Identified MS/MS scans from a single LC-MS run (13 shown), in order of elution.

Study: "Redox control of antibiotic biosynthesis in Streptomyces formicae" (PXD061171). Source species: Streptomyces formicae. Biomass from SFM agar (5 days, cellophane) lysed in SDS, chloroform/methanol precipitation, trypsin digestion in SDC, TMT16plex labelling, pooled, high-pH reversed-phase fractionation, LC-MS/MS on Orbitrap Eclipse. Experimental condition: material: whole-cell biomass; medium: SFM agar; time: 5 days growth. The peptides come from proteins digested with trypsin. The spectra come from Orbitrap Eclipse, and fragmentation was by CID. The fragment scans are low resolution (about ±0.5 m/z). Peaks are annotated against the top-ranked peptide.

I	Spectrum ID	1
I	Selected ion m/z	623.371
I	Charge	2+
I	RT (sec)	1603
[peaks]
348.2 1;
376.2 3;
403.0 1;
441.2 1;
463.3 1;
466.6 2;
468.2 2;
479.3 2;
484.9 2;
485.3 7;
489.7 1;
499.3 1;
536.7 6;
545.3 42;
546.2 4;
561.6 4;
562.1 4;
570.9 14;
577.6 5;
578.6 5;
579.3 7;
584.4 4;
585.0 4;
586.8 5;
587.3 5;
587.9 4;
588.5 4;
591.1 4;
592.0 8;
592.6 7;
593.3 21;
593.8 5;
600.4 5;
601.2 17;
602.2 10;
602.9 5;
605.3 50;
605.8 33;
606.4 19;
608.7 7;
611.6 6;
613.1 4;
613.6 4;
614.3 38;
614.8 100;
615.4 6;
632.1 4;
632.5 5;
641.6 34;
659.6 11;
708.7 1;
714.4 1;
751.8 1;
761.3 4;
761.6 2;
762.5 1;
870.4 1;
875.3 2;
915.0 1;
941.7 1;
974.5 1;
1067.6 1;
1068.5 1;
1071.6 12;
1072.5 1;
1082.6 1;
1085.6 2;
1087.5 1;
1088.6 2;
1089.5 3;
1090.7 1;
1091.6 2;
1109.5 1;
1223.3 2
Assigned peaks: y4 = 485.3, y5 = 641.6, b1 = 376.2, b4 = 605.3, b5 = 761.3, b8 = 1071.6, b4-18 = 587.3, precursor-18^2 = 614.8, b8 isotope = 1072.5
Ranked matches:
1. [+304.2071]-AATGRPVNR | confident
Modified residues: a TMTpro tag on the N-terminus; Backbone bonds with an ion: 4 of 8

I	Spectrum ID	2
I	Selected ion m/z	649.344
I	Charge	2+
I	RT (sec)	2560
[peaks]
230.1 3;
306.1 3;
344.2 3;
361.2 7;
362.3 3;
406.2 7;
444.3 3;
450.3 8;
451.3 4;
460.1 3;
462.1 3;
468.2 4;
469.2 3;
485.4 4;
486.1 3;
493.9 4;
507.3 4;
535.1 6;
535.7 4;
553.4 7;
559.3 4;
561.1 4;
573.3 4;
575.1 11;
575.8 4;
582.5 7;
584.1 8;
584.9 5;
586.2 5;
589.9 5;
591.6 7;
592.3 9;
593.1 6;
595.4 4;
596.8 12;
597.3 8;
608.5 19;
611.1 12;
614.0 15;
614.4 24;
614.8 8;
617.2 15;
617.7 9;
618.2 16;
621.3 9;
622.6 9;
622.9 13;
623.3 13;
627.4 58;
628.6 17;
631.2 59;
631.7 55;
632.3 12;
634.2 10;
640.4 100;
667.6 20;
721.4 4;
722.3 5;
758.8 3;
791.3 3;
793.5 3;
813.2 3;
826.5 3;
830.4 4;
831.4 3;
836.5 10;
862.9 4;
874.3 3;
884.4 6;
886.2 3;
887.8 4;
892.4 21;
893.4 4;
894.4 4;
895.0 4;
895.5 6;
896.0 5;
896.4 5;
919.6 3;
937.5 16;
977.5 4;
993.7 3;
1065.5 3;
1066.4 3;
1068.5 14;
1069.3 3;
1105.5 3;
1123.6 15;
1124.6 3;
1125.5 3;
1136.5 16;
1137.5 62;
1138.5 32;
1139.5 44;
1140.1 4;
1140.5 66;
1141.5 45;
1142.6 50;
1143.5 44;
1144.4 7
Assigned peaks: y2 = 361.2, y3 = 462.1, y8 = 892.4, b1 = 406.2, b2 = 507.3, b3 = 608.5, b5 = 722.3, b6 = 836.5, b7 = 937.5, b8 = 1123.6, y2-17 = 344.2, y3-18 = 444.3, y4-17 = 559.3, b7-18 = 919.6, b8-18 = 1105.5, precursor-18^2 = 640.4, y8 isotope = 893.4, b8 isotope = 1124.6
Ranked matches:
1. [+304.2071]-TTTGGNTWR | confident
Modified residues: a TMTpro tag on the N-terminus; Backbone bonds with an ion: 7 of 8; Taxon: Streptomyces formicae

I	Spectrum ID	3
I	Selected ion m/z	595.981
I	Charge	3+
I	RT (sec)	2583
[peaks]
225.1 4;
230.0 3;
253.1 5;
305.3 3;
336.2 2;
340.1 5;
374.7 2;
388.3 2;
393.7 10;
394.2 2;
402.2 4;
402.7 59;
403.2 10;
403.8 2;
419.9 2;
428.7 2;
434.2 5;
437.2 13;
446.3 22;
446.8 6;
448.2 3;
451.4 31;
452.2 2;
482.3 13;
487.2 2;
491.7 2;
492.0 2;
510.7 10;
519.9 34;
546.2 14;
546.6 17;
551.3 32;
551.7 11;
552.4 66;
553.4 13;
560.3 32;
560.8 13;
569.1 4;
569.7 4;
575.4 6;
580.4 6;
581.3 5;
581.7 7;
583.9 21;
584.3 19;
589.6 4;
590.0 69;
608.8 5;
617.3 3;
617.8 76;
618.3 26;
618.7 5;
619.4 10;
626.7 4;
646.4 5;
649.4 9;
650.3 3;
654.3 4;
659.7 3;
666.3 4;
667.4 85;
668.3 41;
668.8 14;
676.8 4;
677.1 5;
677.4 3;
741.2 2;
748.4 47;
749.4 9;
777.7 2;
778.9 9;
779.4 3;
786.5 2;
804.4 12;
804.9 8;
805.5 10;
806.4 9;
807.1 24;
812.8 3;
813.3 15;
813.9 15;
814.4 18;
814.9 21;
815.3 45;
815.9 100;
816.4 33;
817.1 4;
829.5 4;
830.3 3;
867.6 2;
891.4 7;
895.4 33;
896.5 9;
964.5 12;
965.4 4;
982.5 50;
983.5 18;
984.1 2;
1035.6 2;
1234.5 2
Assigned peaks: y1 = 451.4, y2 = 552.4, y3 = 667.4, y4 = 804.4, y4^2 = 402.7, y5 = 891.4, y5^2 = 446.3, y6^2 = 519.9, y7^2 = 584.3, y9^2 = 676.8, b1 = 434.2, b4 = 748.4, b5 = 895.4, b5^2 = 448.2, b6 = 982.5, b7^2 = 560.3, b8 = 1234.5, b8^2 = 617.8, y3-18 = 649.4, y4-18 = 786.5, b6-18 = 964.5, b7-18^2 = 551.3, precursor-18^3 = 590.0, y1 isotope = 452.2, y2 isotope = 553.4, y3-18 isotope = 650.3, b4 isotope = 749.4, b5 isotope = 896.5, b6-18 isotope = 965.4, b6 isotope = 983.5
Ranked matches:
1. [+304.2071]-ENAEFSHDTK[+304.2071] | confident
Modified residues: a TMTpro tag on the N-terminus and a TMTpro tag on K10; Backbone bonds with an ion: 8 of 9; Taxon: Streptomyces formicae

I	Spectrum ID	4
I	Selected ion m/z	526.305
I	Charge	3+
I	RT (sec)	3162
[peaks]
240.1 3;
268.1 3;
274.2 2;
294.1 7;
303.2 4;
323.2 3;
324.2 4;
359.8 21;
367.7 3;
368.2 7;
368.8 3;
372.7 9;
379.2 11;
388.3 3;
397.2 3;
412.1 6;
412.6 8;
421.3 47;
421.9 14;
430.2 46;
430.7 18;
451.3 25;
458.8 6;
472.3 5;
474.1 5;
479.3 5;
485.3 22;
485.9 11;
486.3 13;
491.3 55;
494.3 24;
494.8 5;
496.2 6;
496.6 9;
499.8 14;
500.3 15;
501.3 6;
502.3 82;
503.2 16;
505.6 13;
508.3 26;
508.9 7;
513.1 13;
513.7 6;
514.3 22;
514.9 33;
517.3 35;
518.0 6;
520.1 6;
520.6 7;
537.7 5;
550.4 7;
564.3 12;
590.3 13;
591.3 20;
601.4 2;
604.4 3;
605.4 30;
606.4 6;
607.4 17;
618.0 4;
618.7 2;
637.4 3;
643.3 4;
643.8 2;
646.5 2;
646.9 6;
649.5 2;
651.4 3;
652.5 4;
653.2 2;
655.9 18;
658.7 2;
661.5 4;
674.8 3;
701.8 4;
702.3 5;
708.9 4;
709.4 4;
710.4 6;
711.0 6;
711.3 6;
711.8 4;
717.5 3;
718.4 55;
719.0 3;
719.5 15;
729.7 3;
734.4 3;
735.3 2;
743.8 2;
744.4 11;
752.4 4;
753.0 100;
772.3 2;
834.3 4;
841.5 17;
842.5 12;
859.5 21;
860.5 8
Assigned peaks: y2 = 274.2, y6 = 590.3, y7 = 661.5, y9 = 859.5, y9^2 = 430.2, b4 = 605.4, b5 = 718.4, b8^2 = 494.3, y5-18 or b8-18^2 = 485.3, b4 isotope = 606.4, y9 isotope = 860.5
Ranked matches:
1. [+304.2071]-GATALPTASGTAVR | probable
Modified residues: a TMTpro tag on the N-terminus; Backbone bonds with an ion: 5 of 13; Taxon: Streptomyces formicae

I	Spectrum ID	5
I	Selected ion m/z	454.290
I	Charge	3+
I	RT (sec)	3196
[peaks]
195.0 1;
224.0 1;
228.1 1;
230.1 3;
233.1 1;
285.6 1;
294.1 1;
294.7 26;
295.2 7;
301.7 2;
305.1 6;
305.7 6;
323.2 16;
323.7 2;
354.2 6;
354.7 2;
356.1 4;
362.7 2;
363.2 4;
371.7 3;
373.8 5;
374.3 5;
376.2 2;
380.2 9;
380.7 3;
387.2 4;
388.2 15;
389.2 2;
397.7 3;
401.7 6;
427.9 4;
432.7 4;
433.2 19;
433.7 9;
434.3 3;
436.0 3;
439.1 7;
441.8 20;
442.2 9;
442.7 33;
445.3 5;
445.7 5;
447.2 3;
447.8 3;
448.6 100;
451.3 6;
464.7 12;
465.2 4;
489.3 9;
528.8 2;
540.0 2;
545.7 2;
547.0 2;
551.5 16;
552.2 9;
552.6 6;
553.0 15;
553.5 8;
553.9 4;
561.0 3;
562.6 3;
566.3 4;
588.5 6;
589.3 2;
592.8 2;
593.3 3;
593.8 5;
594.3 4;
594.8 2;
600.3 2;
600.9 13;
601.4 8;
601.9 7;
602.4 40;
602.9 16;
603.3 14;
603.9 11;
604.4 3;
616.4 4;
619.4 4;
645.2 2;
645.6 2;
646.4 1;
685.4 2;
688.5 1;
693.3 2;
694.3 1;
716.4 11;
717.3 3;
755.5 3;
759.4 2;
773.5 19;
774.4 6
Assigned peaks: y1 = 451.3, y2^2 = 294.7, y3^2 = 323.2, y4 = 759.4, y4^2 = 380.2, b1 = 376.2, b2 = 489.3, b3 = 602.4, b4 = 716.4, b5 = 773.5, precursor-18^3 = 448.6, b4 isotope = 717.3, b5 isotope = 774.4
Ranked matches:
1. [+304.2071]-ALLNGHK[+304.2071] | confident
Modified residues: a TMTpro tag on the N-terminus and a TMTpro tag on K7; Backbone bonds with an ion: 6 of 6; Taxon: Streptomyces formicae

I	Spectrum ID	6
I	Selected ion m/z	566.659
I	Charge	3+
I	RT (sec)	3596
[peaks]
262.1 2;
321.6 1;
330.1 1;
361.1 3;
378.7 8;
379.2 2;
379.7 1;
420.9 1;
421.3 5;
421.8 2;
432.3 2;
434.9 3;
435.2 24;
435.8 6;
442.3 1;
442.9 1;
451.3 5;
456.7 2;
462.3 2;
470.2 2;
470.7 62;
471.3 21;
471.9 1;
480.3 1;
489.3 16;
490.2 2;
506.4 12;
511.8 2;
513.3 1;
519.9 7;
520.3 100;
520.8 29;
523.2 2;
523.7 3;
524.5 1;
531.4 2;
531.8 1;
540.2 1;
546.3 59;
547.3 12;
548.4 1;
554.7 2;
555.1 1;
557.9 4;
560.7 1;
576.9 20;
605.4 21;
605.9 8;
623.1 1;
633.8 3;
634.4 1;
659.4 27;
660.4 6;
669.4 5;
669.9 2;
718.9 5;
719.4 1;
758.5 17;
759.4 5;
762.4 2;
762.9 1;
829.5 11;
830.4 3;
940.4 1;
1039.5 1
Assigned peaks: y3 = 361.1, y4 = 432.3, y5 = 489.3, y6 = 546.3, y7 = 659.4, y8 = 758.5, y9 = 829.5, b4^2 = 378.7, b5^2 = 435.2, b6^2 = 470.7, b7^2 = 520.3, b8^2 = 576.9, b9^2 = 605.4, b10^2 = 633.8, b11^2 = 669.4, b12^2 = 718.9, b13^2 = 762.4, y11-18^2 = 519.9, y5 isotope = 490.2, y6 isotope = 547.3, y8 isotope = 759.4, y9 isotope = 830.4
Ranked matches:
1. [+304.2071]-HAENLAVLGGAVSR | confident
Modified residues: a TMTpro tag on the N-terminus; Backbone bonds with an ion: 10 of 13; Taxon: Streptomyces formicae

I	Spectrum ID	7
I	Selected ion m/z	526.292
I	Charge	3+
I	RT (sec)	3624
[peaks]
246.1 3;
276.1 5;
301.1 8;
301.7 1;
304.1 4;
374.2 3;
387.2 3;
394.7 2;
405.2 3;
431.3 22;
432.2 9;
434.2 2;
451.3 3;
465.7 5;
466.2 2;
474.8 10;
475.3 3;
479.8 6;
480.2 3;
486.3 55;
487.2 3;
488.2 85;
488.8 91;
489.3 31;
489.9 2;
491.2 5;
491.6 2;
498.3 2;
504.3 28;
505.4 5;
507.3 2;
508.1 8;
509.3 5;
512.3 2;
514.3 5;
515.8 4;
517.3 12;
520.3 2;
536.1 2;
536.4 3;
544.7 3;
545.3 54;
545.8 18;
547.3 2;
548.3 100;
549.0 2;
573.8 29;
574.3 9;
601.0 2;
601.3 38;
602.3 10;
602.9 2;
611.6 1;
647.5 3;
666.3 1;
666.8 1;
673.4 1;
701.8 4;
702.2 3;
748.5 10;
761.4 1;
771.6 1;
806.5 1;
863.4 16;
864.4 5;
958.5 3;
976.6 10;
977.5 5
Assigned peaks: y2 = 246.1, y3 = 374.2, y4 = 431.3, y5 = 488.2, y6 = 601.3, y6^2 = 301.1, b1 = 434.2, b5 = 806.5, b6 = 863.4, b7 = 976.6, b7^2 = 488.8, b8^2 = 545.3, b9^2 = 573.8, b12^2 = 701.8, b7-18 = 958.5, b7-18^2 = 479.8, b6 isotope = 864.4, b7 isotope = 977.5
Ranked matches:
1. [+304.2071]-EVGTDGILGGQAR | confident
Modified residues: a TMTpro tag on the N-terminus; Backbone bonds with an ion: 9 of 12; Taxon: Streptomyces formicae

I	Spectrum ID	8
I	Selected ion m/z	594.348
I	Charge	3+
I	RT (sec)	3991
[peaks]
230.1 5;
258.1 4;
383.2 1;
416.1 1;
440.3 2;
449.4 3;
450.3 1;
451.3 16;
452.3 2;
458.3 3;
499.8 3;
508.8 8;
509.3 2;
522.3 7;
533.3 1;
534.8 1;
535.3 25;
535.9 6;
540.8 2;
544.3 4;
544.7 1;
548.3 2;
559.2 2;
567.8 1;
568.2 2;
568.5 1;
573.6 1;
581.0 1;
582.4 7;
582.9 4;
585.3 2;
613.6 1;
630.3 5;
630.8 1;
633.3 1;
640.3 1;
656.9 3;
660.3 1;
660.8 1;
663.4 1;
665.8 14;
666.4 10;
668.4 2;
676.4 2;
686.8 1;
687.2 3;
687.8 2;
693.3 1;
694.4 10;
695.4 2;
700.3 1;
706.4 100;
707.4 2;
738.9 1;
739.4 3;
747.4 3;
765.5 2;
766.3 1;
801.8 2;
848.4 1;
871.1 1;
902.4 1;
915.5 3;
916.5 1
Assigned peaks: y1 = 451.3, y2 = 522.3, y4 = 694.4, b6 = 915.5, b6^2 = 458.3, b7^2 = 508.8, b8^2 = 544.3, b11^2 = 665.8, y5-18 = 747.4, b6-18^2 = 449.4, b7-18^2 = 499.8, b8-18^2 = 535.3, b11-18^2 = 656.9, y1 isotope = 452.3, y4 isotope = 695.4, b6 isotope = 916.5
Ranked matches:
1. [+304.2071]-DIPATLTADGAK[+304.2071] | probable
Modified residues: a TMTpro tag on the N-terminus and a TMTpro tag on K12; Backbone bonds with an ion: 5 of 11; Taxon: Streptomyces formicae

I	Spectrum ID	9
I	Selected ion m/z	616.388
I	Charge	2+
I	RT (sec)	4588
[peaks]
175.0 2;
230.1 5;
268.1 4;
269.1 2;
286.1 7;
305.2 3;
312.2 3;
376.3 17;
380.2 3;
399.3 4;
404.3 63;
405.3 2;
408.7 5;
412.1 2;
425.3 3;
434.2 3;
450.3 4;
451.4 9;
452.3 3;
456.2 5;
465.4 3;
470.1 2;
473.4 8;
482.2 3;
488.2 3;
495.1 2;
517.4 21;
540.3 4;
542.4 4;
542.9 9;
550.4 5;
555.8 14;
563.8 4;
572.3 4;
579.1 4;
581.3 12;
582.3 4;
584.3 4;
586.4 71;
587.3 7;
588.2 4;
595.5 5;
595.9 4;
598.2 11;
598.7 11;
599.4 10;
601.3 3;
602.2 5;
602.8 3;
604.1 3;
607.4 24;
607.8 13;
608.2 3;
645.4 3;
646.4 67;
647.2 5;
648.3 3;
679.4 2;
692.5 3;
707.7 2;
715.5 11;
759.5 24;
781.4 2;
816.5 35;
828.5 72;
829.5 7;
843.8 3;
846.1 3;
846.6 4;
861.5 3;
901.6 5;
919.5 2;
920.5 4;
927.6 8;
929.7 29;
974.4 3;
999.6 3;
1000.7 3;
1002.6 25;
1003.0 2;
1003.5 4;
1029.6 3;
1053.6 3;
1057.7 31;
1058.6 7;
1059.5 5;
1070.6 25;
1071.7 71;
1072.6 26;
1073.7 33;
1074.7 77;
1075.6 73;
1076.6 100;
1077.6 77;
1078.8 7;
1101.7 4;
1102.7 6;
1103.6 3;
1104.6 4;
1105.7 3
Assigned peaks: y4 = 473.4, y5 = 586.4, y6 = 715.5, y7 = 828.5, b1 = 404.3, b2 = 517.4, b3 = 646.4, b4 = 759.5, b5 = 816.5, b6 = 929.7, b7 = 1057.7, y3-17 = 399.3, a1 = 376.3, precursor-18^2 = 607.4, b1 isotope = 405.3, y5 isotope = 587.3, y7 isotope = 829.5, b7 isotope = 1058.6
Ranked matches:
1. [+304.2071]-VLELGLQR | confident
Modified residues: a TMTpro tag on the N-terminus; Backbone bonds with an ion: 7 of 7

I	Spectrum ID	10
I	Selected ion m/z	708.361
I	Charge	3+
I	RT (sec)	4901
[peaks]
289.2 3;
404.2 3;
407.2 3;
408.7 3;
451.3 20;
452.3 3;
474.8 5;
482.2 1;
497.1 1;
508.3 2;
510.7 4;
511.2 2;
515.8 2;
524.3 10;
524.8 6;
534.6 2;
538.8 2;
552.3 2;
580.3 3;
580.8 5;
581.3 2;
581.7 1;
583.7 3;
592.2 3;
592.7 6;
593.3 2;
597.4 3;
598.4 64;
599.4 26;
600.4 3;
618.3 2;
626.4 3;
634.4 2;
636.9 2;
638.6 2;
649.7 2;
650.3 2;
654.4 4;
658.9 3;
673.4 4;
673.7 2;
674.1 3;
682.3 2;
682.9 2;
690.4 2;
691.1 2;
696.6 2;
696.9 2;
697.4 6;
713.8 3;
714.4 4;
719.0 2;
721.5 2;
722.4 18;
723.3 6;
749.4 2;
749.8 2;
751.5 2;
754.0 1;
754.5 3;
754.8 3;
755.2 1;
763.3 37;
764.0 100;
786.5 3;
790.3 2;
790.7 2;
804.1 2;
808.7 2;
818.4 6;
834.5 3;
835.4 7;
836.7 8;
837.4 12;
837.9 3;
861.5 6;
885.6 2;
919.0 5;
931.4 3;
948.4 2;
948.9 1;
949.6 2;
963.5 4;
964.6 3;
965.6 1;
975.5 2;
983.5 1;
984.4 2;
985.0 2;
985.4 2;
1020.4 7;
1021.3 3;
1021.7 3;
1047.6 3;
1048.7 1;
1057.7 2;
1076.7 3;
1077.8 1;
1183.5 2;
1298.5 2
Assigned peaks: y1 = 451.3, y2 = 598.4, y3 = 697.4, b6 = 834.5, b7 = 1020.4, b11^2 = 763.3, b12^2 = 837.4, y9-18^2 = 722.4, y1 isotope = 452.3, y2 isotope = 599.4, b7 isotope = 1021.3
Ranked matches:
1. [+304.2071]-GENGDGWYDQVFK[+304.2071] | confident
Modified residues: a TMTpro tag on the N-terminus and a TMTpro tag on K13; Backbone bonds with an ion: 5 of 12; Taxon: Streptomyces formicae

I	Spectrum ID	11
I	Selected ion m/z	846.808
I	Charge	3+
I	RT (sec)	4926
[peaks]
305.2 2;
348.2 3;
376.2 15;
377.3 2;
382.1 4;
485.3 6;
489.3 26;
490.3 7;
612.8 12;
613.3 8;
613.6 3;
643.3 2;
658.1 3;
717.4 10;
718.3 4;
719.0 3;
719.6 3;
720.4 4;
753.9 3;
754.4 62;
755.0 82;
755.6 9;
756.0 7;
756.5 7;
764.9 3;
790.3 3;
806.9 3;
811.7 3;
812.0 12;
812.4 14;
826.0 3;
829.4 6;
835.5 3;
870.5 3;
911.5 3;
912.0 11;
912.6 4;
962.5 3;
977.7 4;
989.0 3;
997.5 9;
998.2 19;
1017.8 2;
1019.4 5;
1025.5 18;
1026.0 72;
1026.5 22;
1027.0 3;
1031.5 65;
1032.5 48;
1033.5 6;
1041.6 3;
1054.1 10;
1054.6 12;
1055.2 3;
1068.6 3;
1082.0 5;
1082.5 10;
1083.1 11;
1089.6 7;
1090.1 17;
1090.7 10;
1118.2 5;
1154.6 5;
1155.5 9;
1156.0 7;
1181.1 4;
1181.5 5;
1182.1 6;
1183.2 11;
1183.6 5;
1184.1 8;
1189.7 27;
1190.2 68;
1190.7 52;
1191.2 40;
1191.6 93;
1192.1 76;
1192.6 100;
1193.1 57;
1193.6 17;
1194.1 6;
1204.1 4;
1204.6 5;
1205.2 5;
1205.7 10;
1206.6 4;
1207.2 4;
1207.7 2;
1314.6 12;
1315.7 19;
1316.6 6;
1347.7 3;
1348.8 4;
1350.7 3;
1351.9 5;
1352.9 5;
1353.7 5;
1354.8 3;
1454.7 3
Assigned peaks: y6 = 717.4, y9 = 1031.5, y12 = 1314.6, y19^2 = 1026.0, y20^2 = 1082.5, b1 = 376.2, b2 = 489.3, b4 = 643.3, b6 = 870.5, b8 = 1068.6, b9^2 = 612.8, b12^2 = 754.4, b15^2 = 912.0, b17^2 = 997.5, b18^2 = 1054.6, b19^2 = 1089.6, y7-17 = 829.4, a1 = 348.2, b1 isotope = 377.3, b2 isotope = 490.3, y6 isotope = 718.3, y9 isotope = 1032.5
Ranked matches:
1. [+304.2071]-AIPGLNVVRPADANETAIAWR | confident
Modified residues: a TMTpro tag on the N-terminus; Backbone bonds with an ion: 11 of 20; Taxon: Streptomyces formicae

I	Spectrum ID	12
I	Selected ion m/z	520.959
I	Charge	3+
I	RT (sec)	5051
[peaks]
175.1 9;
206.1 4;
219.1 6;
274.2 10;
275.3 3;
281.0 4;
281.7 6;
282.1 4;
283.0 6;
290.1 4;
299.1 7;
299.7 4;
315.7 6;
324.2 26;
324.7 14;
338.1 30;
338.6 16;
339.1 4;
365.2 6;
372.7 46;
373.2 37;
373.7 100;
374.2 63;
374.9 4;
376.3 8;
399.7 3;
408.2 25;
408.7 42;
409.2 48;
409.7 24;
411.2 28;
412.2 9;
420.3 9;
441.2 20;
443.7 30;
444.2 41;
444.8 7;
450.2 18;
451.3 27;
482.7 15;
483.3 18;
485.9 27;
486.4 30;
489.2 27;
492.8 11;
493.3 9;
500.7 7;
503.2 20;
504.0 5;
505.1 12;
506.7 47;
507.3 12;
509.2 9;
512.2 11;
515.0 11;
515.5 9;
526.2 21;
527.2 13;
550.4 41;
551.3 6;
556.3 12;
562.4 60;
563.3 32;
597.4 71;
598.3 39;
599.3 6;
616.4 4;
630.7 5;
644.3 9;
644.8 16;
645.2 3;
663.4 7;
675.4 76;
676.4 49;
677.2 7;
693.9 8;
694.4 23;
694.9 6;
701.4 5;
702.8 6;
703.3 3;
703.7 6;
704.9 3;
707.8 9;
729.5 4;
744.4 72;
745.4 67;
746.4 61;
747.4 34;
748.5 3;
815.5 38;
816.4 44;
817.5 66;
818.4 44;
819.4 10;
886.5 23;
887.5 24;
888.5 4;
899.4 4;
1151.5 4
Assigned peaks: y1 = 175.1, y2 = 274.2, y3 = 411.2, y4 = 526.2, y5 = 597.4, y5^2 = 299.1, y6 = 744.4, y6^2 = 372.7, y7 = 815.5, y7^2 = 408.7, y8 = 886.5, y8^2 = 444.2, b1 = 376.3, b2 = 562.4, b3 = 675.4, b5 = 817.5, b5^2 = 409.2, b6^2 = 482.7, b9^2 = 644.8, b10^2 = 694.4, precursor-18^3 = 515.0, y3 isotope = 412.2, b5 isotope = 818.4
Ranked matches:
1. [+304.2071]-AWIAAFADHVR | confident
Modified residues: a TMTpro tag on the N-terminus; Backbone bonds with an ion: 10 of 10; Taxon: Streptomyces formicae

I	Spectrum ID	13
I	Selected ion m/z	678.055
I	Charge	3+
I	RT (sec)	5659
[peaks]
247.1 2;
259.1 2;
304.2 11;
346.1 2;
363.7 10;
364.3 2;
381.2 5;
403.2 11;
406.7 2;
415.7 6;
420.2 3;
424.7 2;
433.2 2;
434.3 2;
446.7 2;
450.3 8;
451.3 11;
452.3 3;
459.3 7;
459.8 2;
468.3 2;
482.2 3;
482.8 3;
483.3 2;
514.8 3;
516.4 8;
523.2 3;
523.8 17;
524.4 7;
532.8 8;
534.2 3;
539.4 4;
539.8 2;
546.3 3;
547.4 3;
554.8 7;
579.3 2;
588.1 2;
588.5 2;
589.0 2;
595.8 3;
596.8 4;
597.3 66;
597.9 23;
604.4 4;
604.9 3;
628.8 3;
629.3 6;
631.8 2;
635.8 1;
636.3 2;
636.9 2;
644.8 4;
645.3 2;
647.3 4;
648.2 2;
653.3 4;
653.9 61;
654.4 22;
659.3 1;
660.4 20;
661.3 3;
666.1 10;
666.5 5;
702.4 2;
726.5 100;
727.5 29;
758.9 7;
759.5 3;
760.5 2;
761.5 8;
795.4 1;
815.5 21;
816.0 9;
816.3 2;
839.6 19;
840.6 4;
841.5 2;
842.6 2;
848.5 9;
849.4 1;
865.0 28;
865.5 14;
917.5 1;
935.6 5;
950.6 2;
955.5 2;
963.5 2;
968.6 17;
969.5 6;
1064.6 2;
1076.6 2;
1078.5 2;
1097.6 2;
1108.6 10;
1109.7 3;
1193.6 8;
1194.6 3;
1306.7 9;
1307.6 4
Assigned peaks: y2 = 304.2, y3 = 403.2, y4 = 516.4, y6 = 726.5, y6^2 = 363.7, y7 = 839.6, y7^2 = 420.2, y8 = 968.6, y9 = 1097.6, y11^2 = 636.3, b1 = 434.3, b3 = 660.4, b4 = 761.5, b5 = 848.5, b6 = 935.6, b7 = 1064.6, b7^2 = 532.8, b8 = 1193.6, b8^2 = 597.3, b9 = 1306.7, b9^2 = 653.9, b11^2 = 758.9, b12^2 = 815.5, b13^2 = 865.0, b7-18^2 = 523.8, b9-18^2 = 644.8, b3 isotope = 661.3, y6 isotope = 727.5, y7 isotope = 840.6, b5 isotope = 849.4, y8 isotope = 969.5, b8 isotope = 1194.6, b9 isotope = 1307.6
Ranked matches:
1. [+304.2071]-ELLTSSEELPLLVER | confident
Modified residues: a TMTpro tag on the N-terminus; Backbone bonds with an ion: 11 of 14; Taxon: Streptomyces formicae